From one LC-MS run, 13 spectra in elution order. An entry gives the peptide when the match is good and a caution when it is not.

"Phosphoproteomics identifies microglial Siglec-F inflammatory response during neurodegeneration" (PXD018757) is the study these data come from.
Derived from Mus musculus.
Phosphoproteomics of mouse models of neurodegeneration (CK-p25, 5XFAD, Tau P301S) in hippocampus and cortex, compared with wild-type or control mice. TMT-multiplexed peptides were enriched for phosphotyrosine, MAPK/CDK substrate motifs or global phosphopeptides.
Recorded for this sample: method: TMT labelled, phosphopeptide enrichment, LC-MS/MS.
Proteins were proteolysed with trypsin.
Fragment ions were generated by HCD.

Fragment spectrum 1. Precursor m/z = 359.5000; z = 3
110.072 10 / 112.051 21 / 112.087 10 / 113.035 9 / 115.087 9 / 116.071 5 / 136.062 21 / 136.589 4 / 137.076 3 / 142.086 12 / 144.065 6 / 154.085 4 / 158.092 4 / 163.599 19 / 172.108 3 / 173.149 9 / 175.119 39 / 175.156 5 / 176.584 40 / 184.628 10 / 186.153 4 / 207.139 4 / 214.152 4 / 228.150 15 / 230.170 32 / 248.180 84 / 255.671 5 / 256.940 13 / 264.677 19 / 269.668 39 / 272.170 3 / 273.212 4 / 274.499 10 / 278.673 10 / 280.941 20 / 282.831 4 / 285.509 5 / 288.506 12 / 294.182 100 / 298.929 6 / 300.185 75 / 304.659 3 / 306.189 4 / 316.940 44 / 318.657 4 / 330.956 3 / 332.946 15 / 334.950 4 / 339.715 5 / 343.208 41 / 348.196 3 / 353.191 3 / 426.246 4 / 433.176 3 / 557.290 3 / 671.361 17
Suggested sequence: no reliable match

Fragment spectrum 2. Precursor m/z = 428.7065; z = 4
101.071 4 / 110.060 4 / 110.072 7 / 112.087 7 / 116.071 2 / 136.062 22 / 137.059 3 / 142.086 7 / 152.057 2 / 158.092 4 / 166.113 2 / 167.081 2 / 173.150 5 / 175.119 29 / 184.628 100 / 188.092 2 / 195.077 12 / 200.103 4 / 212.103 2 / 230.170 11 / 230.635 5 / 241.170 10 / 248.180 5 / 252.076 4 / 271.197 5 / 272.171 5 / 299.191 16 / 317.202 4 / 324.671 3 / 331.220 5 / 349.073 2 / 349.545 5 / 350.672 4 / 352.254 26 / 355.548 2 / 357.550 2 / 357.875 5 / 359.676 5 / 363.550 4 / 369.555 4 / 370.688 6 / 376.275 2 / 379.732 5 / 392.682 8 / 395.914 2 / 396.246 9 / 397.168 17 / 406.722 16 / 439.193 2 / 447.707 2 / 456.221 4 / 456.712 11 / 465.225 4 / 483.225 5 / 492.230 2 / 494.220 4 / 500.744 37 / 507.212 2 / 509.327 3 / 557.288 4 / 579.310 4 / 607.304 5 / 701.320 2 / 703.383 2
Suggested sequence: unidentified

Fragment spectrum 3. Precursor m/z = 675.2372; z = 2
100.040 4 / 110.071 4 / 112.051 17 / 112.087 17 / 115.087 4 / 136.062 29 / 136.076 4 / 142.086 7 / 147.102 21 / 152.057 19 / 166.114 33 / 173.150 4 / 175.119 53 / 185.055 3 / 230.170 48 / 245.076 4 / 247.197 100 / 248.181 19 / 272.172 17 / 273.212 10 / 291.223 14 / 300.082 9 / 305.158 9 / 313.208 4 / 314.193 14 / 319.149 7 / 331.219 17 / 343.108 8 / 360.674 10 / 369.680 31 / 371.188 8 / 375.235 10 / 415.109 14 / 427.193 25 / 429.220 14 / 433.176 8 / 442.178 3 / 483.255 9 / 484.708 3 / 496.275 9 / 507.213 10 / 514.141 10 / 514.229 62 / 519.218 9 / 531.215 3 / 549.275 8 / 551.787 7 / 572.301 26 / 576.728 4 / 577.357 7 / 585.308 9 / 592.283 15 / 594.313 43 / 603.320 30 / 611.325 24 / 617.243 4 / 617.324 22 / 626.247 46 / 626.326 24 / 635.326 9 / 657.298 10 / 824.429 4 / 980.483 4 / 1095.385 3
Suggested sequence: [+42.0106]-GDS[+79.9663]DDEYDRR [90%]
Calculated monoisotopic mass: 1348.4569 Da
Error: +2.2 ppm
Matched intensity: 27%
Peak annotations:
mz,ion
100.040,b1
112.087,Imm-R-NH3
136.076,Imm-Y
175.119,y1
313.208,y2-H2O
314.193,y2-NH3
331.219,y2
360.674,y5-H2O²⁺
369.680,y5²⁺
427.193,y6²⁺
429.220,y3-NH3
484.708,y7²⁺
514.141,b5-H3PO4
519.218,y8-H3PO4²⁺
576.728,y9-H3PO4²⁺
592.283,y4-NH3
626.247,precursor-H3PO4²⁺

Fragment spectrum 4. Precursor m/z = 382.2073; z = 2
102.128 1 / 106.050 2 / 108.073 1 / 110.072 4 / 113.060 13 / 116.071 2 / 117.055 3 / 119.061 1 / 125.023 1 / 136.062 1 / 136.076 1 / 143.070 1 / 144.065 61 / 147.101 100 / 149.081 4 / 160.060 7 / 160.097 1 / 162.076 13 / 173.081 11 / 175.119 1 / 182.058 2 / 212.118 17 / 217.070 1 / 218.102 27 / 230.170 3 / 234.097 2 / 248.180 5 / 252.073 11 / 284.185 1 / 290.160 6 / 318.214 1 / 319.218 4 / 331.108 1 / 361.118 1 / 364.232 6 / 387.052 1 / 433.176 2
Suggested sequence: no peptide assigned

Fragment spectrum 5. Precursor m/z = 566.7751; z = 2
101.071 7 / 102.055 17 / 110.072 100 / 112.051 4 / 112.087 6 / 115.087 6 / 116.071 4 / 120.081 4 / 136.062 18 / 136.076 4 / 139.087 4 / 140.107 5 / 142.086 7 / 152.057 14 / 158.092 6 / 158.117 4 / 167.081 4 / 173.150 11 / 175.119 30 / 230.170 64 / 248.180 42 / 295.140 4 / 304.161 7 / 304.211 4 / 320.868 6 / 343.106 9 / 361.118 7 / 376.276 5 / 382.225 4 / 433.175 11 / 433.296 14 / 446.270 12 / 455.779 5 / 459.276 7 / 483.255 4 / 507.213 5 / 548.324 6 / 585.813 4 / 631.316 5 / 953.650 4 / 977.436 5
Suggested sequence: no confident match

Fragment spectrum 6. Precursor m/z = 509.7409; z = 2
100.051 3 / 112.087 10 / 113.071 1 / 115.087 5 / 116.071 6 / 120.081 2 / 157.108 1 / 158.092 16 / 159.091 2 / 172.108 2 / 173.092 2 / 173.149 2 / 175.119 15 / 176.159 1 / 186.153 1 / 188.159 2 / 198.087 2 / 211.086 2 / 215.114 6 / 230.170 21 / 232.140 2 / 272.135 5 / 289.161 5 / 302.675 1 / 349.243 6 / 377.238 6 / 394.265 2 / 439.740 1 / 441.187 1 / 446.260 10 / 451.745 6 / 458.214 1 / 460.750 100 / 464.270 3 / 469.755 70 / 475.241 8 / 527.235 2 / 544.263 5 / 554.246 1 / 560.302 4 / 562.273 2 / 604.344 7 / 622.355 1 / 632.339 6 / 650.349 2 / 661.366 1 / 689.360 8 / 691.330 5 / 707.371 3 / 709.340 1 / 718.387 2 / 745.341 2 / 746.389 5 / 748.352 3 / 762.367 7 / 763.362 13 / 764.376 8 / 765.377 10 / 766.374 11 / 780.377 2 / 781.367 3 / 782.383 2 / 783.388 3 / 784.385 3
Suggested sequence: none found

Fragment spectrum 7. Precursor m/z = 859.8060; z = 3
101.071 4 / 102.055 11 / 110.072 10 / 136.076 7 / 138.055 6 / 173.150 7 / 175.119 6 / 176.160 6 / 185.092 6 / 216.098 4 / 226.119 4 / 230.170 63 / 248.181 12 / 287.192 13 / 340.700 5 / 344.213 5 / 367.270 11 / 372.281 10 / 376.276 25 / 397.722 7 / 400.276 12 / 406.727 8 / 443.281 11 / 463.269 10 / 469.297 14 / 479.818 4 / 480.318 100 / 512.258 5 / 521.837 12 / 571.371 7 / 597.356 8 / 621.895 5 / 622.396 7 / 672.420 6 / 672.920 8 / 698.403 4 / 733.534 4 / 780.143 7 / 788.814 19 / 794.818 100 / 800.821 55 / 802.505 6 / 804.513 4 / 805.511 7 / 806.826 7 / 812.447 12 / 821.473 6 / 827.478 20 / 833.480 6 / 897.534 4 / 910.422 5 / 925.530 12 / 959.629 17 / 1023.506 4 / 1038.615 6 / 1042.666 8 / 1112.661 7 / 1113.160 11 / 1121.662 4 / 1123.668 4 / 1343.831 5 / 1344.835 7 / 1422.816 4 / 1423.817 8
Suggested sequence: [+229.1629]-GIS[+79.9663]QTNLITTVT[+79.9663]PEK[+229.1629]K[+229.1629] [85%]; or [+229.1629]-GISQT[+79.9663]NLITTVT[+79.9663]PEK[+229.1629]K[+229.1629] [10%]
Calculated monoisotopic mass: 2576.3836 Da
Error: +4.9 ppm
Matched intensity: 50%
Peak annotations (best match):
mz,ion
101.071,Imm-Q
102.055,Imm-E
230.170,tag ion
287.192,b1
367.270,y2²⁺
372.281,a2
376.276,y1
400.276,b2
469.297,b3-H3PO4
480.318,y4²⁺
521.837,y5-H3PO4²⁺
571.371,y6-H3PO4²⁺
597.356,b4-H3PO4
621.895,y7-H3PO4²⁺
622.396,y7-H3PO4²⁺ M+1
672.420,y8-H3PO4²⁺
672.920,y8-H3PO4²⁺ M+1
698.403,b5-H3PO4
733.534,y2
812.447,b6-H3PO4
910.422,b6
925.530,b7-H3PO4
959.629,y4
1023.506,b7
1038.615,b8-H3PO4
1042.666,y5-H3PO4
1343.831,y8-H3PO4
1344.835,y8-H3PO4 M+1

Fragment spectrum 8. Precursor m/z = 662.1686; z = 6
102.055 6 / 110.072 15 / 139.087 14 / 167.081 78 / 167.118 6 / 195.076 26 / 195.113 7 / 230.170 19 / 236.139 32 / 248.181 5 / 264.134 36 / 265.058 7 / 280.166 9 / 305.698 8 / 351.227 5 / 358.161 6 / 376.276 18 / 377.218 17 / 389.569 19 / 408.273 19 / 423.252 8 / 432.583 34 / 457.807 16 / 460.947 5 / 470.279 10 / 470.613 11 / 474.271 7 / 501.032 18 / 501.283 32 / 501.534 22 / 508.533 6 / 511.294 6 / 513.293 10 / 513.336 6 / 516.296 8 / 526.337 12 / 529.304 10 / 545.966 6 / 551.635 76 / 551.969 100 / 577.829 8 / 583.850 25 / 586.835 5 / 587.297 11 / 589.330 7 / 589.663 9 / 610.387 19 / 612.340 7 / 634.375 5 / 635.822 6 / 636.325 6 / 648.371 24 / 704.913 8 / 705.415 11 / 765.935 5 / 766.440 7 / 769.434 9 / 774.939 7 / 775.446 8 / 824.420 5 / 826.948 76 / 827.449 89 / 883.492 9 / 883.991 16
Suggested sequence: unidentified

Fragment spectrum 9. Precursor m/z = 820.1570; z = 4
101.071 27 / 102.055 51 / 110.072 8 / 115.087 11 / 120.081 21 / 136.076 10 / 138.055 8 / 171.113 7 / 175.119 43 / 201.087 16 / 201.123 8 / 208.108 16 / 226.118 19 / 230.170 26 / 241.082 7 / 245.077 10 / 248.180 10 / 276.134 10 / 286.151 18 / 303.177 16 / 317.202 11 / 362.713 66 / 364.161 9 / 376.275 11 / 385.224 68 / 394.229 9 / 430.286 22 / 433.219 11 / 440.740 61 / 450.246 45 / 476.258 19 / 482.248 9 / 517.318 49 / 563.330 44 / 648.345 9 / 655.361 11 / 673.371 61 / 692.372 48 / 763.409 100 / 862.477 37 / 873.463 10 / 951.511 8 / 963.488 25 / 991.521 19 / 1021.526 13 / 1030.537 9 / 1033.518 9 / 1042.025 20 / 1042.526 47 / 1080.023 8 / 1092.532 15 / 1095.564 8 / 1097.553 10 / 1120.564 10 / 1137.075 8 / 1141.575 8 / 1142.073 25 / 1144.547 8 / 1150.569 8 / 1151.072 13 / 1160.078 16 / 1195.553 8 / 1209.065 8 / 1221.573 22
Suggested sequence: [+229.1629]-SLSSS[+79.9663]PQAQPPRPAELSDEEVAELFQR [65%]; or [+229.1629]-SLSS[+79.9663]SPQAQPPRPAELSDEEVAELFQR [35%]
Peak annotations (best match):
mz,ion
101.071,Imm-Q
102.055,Imm-E
120.081,Imm-F
171.113,int(VA)
175.119,y1
201.087,int(AE)
201.123,int(LS)
226.118,int(PQ)
230.170,tag ion
245.077,int(DE)
276.134,int(FQ)
286.151,y2-NH3
303.177,y2
317.202,b1
430.286,b2
433.219,y3-NH3
450.246,y3
517.318,b3
563.330,y4
648.345,int(PPRPAE)
673.371,b5-H3PO4
692.372,y5
763.409,y6
862.477,y7
991.521,y8
1030.537,b18-H3PO4²⁺
1033.518,y18-NH3²⁺
1042.025,y18²⁺
1042.526,y18²⁺ M+1
1120.564,y9
1141.575,y20²⁺
1195.553,b9

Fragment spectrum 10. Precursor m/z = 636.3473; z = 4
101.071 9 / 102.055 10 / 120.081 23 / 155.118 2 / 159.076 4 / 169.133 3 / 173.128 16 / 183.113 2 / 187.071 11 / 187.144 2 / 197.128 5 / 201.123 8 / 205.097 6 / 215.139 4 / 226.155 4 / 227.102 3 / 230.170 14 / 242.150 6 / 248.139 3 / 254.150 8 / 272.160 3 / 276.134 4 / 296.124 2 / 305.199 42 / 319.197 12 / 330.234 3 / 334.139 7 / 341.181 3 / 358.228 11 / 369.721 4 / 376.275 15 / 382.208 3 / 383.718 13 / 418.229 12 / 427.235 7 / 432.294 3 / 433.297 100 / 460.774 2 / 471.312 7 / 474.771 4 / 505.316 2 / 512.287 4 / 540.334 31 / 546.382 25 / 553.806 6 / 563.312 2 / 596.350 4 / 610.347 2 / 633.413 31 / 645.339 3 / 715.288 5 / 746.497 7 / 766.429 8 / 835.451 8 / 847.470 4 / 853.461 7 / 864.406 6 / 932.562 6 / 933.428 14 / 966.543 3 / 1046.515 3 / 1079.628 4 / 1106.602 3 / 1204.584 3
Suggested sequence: [+229.1629]-QLS[+79.9663]PESLGTLQFGELSLGK[+229.1629] [99%]
Calculated monoisotopic mass: 2541.3497 Da
Error: +4.1 ppm
Matched intensity: 73%
Peak annotations:
mz,ion
101.071,Imm-Q
102.055,Imm-E
120.081,Imm-F
159.076,int(GT)
173.128,int(SL-CO)
183.113,int(SL-H2O)
187.071,int(GE)
187.144,int(TL-CO)
197.128,int(TL-H2O)
201.123,int(SL)
205.097,int(FG)
215.139,int(TL)
227.102,int(PE)
230.170,tag ion
242.150,int(LQ)
248.139,int(QF-CO)
254.150,int(LGT-H2O)
272.160,int(LGT)
276.134,int(QF)
330.234,a1
334.139,int(FGE)
358.228,b1
376.275,y1
433.297,y2
471.312,b2
540.334,b3-H3PO4
546.382,y3
633.413,y4
746.497,y5
766.429,b5-H3PO4
853.461,b6-H3PO4
864.406,b5
932.562,y7
933.428,b6-H2O
966.543,b7-H3PO4
1046.515,b7-H2O
1079.628,y8
1204.584,b9-H2O

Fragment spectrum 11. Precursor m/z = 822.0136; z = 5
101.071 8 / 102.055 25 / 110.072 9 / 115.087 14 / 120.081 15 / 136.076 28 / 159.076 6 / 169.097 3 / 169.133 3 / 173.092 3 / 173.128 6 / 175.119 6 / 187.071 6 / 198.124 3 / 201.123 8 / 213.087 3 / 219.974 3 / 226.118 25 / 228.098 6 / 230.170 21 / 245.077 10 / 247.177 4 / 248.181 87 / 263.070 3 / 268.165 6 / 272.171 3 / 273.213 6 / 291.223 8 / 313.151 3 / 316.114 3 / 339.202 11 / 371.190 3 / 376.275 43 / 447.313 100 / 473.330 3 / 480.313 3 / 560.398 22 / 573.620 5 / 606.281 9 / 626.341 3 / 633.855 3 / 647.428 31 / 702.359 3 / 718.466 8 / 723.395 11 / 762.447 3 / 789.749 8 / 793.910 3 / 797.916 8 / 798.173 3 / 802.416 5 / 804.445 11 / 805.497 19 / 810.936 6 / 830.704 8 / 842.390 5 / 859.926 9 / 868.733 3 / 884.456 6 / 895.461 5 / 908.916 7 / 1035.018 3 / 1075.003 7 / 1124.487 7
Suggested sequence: unassigned

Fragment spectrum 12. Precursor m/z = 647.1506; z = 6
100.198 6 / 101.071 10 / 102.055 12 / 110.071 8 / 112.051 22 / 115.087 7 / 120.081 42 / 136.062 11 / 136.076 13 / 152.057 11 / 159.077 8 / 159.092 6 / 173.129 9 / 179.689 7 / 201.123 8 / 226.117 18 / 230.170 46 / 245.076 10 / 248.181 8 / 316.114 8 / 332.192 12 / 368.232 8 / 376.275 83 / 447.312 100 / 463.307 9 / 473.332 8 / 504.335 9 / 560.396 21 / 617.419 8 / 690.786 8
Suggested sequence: none found

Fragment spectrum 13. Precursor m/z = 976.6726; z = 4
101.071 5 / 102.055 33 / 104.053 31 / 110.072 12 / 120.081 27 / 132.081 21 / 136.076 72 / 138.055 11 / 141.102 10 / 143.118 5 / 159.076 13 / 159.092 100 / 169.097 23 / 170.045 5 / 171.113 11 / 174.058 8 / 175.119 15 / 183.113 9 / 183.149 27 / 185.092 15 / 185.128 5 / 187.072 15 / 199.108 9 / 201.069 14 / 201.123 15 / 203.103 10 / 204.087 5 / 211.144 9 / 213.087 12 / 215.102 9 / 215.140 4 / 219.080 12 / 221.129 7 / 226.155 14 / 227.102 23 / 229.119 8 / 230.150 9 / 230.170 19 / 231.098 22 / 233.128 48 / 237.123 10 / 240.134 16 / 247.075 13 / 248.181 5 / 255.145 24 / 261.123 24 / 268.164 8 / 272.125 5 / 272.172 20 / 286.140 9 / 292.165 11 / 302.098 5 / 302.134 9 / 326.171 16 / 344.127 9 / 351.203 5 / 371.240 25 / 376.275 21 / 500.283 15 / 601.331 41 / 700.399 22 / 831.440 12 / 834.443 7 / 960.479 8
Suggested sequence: no confident match